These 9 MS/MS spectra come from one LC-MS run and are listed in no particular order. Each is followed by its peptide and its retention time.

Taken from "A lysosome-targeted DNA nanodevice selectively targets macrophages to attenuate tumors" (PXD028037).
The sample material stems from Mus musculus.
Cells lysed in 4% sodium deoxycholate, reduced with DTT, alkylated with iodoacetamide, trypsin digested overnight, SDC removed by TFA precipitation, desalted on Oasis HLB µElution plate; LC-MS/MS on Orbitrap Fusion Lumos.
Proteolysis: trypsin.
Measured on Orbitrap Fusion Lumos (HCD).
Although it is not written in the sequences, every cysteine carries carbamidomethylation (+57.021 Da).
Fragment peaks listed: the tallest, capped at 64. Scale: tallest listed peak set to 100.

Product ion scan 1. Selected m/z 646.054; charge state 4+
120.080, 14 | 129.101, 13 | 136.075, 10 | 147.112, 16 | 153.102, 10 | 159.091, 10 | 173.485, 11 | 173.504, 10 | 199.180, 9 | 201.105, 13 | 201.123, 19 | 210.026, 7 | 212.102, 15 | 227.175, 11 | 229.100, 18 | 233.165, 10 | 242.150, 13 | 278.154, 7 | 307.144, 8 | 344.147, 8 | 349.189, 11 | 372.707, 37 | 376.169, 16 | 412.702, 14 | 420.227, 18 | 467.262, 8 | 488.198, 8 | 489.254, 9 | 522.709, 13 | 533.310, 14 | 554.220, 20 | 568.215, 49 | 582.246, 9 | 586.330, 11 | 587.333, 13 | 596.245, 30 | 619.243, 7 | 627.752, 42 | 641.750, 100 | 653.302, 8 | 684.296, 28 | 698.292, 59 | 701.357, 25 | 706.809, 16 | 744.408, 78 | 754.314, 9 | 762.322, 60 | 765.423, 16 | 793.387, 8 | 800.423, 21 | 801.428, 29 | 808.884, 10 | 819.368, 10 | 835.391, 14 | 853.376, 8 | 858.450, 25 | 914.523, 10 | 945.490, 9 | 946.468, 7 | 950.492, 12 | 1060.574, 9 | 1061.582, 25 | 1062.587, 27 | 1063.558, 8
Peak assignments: immonium F = 120.080, y1-H2O = 129.101, y1 = 147.112, a2 = 201.123, NP internal = 212.102, IQ internal = 242.150, y2 = 278.154, y3 = 349.189, y7 2+ = 372.707, y4 = 420.227, PNIAA internal = 467.262, b8 2+ = 488.198, y5 = 533.310, b9 2+ = 568.215, b10 2+ = 641.750, b11 2+ = 698.292, y7 = 744.408, b12 2+ = 762.322, b14-H2O 2+ = 853.376, y8 = 858.450, y9 = 945.490
Assignment: DLENHHNDCFIQLSNPNIAAMK
Chance of being right: 99%
Elution time: 114.3 minutes

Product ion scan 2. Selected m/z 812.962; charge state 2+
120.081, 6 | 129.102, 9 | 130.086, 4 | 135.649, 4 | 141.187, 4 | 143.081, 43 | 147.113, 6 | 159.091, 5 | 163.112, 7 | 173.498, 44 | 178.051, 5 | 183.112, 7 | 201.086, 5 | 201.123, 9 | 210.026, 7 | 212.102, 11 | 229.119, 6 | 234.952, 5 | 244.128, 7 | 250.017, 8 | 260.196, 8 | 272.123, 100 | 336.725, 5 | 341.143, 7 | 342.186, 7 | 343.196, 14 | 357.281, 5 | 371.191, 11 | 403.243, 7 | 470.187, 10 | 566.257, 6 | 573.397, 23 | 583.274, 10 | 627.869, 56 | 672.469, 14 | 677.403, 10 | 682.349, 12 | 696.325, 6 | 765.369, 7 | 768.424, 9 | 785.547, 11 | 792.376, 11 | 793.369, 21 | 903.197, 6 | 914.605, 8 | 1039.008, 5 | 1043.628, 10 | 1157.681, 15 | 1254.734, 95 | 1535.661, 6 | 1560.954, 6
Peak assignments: y1-H2O = 129.102, y1-NH3 = 130.086, b2 = 143.081, y1 = 147.113, SL-H2O internal = 183.112, AE internal = 201.086, SL internal = 201.123, PN internal = 212.102, EV internal = 229.119, a3 = 244.128, y2 = 260.196, b3 = 272.123, PNE internal = 341.143, a4 = 343.196, b4 = 371.191, PNEE internal = 470.187, y5 = 573.397, PNEEL internal = 583.274, y11 2+ = 627.869, y6 = 672.469, y12 2+ = 677.403, y7 = 785.547, y9 = 1043.628, y10 = 1157.681, y11 = 1254.734
Assignment: AAEVPNEELVSLLLK
Chance of being right: 99%
Elution time: 169.9 minutes

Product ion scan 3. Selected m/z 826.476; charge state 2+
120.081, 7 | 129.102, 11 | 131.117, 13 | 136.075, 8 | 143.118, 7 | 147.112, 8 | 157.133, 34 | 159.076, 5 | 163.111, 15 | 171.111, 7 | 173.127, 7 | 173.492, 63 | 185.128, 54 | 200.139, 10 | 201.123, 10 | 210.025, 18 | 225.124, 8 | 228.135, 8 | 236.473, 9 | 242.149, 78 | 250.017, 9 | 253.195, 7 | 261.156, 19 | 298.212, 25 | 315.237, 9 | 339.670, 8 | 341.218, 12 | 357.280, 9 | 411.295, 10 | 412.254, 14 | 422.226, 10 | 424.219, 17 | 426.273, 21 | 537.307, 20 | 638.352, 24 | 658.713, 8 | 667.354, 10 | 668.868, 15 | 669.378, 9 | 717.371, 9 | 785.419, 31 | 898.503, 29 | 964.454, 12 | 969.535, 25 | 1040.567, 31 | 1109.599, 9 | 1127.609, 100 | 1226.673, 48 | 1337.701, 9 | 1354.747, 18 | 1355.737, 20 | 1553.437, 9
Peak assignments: immonium F = 120.081, y1-H2O = 129.102, immonium Y = 136.075, y1 = 147.112, a2 = 157.133, SA internal = 159.076, b2 = 185.128, QV-CO internal = 200.139, QV internal = 228.135, IQ internal = 242.149, y2 = 261.156, b3 = 298.212, IQV internal = 341.218, y3 = 424.219, b4 = 426.273, y4 = 537.307, y5 = 638.352, y12-H2O 2+ = 668.868, y6 = 785.419, y7 = 898.503, y8 = 969.535, y9 = 1040.567, y10-H2O = 1109.599, y10 = 1127.609, y11 = 1226.673, y12-NH3 = 1337.701, y12 = 1354.747
Assignment: AIIQVSAALFTLYNK
Chance of being right: 99%
Elution time: 170.7 minutes

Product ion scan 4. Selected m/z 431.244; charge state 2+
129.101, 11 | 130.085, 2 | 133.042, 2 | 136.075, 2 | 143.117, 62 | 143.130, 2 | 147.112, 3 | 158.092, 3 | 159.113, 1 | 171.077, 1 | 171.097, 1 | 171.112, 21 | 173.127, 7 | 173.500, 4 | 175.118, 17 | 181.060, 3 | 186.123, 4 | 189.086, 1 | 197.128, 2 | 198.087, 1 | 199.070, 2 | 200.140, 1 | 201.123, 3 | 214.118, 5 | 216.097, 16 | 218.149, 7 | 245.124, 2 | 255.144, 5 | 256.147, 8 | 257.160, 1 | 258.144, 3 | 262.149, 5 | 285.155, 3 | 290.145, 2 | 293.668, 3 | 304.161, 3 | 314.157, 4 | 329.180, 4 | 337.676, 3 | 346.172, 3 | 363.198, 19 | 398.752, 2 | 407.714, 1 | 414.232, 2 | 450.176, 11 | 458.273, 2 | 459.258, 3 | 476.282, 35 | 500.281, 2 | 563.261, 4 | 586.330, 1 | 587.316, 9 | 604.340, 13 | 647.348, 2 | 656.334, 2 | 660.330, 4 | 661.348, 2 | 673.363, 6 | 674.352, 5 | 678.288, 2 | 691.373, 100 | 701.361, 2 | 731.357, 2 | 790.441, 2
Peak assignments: a2 = 143.117, y1-NH3 = 158.092, TS-H2O internal = 171.077, b2 = 171.112, y1 = 175.118, TS internal = 189.086, SQ-H2O internal = 198.087, SQ internal = 216.097, y2-NH3 = 245.124, b3 = 258.144, y2 = 262.149, y5-H2O 2+ = 293.668, SQL internal = 329.180, y6-NH3 2+ = 337.676, y3-NH3 = 346.172, y3 = 363.198, y4-H2O = 458.273, y4-NH3 = 459.258, y4 = 476.282, y5-H2O = 586.330, y5-NH3 = 587.316, y5 = 604.340, y6-H2O = 673.363, y6-NH3 = 674.352, y6 = 691.373, y7 = 790.441
Assignment: AVSQLTSR
Chance of being right: 99%
Likely also present: LKTEGSDLCDR/3 at m/z 431.88, with y2 = 290.145, y3 = 450.176, y4 = 563.261, y5 = 678.288, b7 = 731.357
Elution time: 28.0 minutes

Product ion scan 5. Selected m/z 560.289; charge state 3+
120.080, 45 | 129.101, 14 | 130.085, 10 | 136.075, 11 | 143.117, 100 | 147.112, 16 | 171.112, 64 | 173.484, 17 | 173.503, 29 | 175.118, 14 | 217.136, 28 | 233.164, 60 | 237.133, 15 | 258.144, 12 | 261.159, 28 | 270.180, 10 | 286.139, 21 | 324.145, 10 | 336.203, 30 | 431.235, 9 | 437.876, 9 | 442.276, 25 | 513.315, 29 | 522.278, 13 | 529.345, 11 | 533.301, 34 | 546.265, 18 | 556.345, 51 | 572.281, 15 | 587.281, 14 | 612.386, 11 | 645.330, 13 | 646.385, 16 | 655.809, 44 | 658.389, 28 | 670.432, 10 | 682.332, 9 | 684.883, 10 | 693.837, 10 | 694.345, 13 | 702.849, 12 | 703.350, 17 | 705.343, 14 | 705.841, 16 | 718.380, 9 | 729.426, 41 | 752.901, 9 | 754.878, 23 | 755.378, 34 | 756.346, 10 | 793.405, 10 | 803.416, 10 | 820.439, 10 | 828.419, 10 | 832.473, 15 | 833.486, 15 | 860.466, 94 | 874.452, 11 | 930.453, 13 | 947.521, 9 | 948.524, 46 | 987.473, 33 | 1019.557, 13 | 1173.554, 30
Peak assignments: immonium F = 120.080, y1-H2O = 129.101, y1-NH3 = 130.085, a2 = 143.117, y1 = 147.112, b2 = 171.112, y2-H2O = 258.144, b3 = 270.180, VVH internal = 336.203, b10 2+ = 572.281, y9 2+ = 587.281, y10 2+ = 655.809, y11 2+ = 705.343, y11 2+ M+1 = 705.841, y12 2+ = 754.878, y12 2+ M+1 = 755.378, y7 = 930.453, y8 = 987.473, y9 = 1173.554
Assignment: AVVVHWGPCHFLEK
Chance of being right: 99%
Likely also present: ATIRPWGTFVDQQR/3 at m/z 558.96, with y1 = 175.118, y3 = 431.235, b4 = 442.276, y4 = 546.265, y5 = 645.330
Elution time: 98.2 minutes

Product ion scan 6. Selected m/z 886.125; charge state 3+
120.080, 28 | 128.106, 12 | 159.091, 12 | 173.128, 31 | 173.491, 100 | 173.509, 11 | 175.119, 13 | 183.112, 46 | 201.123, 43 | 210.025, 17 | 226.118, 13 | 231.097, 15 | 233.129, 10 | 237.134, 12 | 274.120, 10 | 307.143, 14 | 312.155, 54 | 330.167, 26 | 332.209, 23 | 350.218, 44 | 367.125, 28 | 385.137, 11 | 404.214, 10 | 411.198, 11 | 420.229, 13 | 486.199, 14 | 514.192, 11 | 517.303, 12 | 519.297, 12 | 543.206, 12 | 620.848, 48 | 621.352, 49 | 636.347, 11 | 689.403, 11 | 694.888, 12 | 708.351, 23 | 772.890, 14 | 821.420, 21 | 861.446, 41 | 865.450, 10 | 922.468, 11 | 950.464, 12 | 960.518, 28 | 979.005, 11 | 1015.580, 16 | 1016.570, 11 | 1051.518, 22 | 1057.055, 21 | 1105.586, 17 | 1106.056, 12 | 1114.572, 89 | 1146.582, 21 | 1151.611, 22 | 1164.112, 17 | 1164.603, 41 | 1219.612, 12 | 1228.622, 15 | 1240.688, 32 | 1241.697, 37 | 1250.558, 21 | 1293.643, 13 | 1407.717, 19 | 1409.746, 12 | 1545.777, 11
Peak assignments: a2 = 173.128, y1 = 175.119, b2-H2O = 183.112, b2 = 201.123, TE internal = 231.097, b3-H2O = 312.155, b3 = 330.167, y5 = 636.347, y14 2+ = 772.890, y7 = 821.420, y17 2+ = 922.468, y8 = 950.464, y18 2+ = 979.005, y9 = 1051.518, y20 2+ = 1057.055, y21-H2O 2+ = 1105.586, y21-NH3 2+ = 1106.056, y21 2+ = 1114.572, y10-H2O = 1146.582, y22 2+ = 1164.112, y10 = 1164.603, y23-H2O 2+ = 1219.612, y23 2+ = 1228.622, y13 = 1407.717
Assignment: VTEVDGVLDALHGSVLTEGQYQAVR
Chance of being right: 99%
Elution time: 141.0 minutes

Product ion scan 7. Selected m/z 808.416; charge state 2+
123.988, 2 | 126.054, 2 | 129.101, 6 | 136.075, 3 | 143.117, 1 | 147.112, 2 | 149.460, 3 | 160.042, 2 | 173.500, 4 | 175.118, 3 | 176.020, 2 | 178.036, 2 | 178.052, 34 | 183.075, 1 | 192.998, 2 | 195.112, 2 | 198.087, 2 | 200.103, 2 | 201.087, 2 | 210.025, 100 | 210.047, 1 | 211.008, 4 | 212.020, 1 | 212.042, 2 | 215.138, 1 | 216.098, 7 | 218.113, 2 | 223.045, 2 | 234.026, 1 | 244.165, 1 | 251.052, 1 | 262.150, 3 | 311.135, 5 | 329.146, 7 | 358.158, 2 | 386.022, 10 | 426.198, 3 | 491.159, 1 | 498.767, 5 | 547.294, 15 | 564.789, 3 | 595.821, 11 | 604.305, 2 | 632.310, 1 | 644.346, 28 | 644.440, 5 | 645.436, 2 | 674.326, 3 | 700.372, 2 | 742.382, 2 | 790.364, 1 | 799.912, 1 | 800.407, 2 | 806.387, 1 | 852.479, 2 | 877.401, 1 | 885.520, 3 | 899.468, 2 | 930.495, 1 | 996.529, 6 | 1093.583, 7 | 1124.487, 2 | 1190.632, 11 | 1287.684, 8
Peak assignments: y1 = 175.118, b2-H2O = 183.075, b2 = 201.087, y2 = 262.150, b3-H2O = 311.135, b3 = 329.146, b4 = 426.198, y8 2+ = 498.767, y9 2+ = 547.294, y10 2+ = 595.821, y11 2+ = 644.346, y5 = 674.326, y7 = 899.468, y8 = 996.529, y9 = 1093.583, y10 = 1190.632, y11 = 1287.684
Assignment: [Acetyl]-ASQPPPPPKPWESR
Chance of being right: 99%
Elution time: 77.6 minutes

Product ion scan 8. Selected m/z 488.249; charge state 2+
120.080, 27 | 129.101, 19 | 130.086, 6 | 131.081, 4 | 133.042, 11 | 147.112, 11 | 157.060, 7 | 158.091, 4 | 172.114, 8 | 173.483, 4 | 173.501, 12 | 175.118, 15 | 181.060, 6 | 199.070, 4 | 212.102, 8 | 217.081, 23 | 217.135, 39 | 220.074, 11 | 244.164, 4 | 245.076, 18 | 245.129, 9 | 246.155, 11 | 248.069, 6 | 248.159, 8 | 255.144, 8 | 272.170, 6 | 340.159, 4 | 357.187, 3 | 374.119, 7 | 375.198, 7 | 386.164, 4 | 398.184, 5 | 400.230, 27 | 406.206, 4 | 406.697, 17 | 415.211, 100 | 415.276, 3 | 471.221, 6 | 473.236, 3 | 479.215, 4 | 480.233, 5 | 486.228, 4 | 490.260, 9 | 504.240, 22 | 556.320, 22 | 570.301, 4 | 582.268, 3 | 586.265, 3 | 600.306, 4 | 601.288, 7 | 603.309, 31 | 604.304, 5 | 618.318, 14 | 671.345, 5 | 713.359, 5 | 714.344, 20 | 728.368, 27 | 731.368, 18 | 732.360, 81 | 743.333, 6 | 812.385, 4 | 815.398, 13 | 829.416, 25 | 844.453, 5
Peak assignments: y1-H2O = 129.101, y1-NH3 = 130.086, y1 = 147.112, a2 = 217.135, b2 = 245.129, y6-H2O 2+ = 357.187, y5 = 603.309, y6-H2O = 713.359, y6-NH3 = 714.344, y6 = 731.368, y7 = 844.453
Assignment: MLQEQQAK
Chance of being right: 98%
Likely also present: FPNQNQTK/2 at m/z 488.75, with y2 = 248.159, y4 = 490.260, y5 = 618.318, y6 = 732.360, y7 = 829.416
Elution time: 21.4 minutes

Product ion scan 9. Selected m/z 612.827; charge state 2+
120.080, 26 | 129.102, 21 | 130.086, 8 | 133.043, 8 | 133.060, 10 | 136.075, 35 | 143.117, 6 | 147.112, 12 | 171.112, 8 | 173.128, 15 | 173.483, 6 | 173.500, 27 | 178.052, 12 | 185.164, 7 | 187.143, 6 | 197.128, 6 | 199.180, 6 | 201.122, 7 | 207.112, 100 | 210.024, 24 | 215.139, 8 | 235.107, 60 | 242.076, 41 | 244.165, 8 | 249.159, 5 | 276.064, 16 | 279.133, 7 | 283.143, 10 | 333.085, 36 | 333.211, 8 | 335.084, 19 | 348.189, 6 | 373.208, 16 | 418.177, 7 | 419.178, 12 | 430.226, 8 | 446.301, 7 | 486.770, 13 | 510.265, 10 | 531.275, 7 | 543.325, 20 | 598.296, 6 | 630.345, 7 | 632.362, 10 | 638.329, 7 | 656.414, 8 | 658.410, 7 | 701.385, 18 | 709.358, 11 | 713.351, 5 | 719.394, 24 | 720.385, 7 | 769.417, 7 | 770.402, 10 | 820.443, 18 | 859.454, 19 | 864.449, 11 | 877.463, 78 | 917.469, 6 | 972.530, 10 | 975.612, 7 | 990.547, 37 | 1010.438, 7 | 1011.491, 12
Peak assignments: immonium F = 120.080, y1-H2O = 129.102, y1-NH3 = 130.086, LG-CO internal = 143.117, y1 = 147.112, LG internal = 171.112, LS-CO internal = 173.128, LS internal = 201.122, a2 = 207.112, b2 = 235.107, y3 = 333.211, b3 = 348.189, y9-H2O 2+ = 430.226, y4 = 446.301, y10-H2O 2+ = 486.770, y6 = 632.362, y7-H2O = 701.385, y7 = 719.394, y8 = 820.443, y9-H2O = 859.454, y9 = 877.463, y10-H2O = 972.530, y10 = 990.547
Assignment: SFLGTSGELSVK
Chance of being right: 99%
Likely also present: LTFYAVSAPEK/2 at m/z 613.33, with b2 = 215.139, y3 = 373.208, y5 = 531.275, y6 = 630.345, y8 = 864.449
Elution time: 99.6 minutes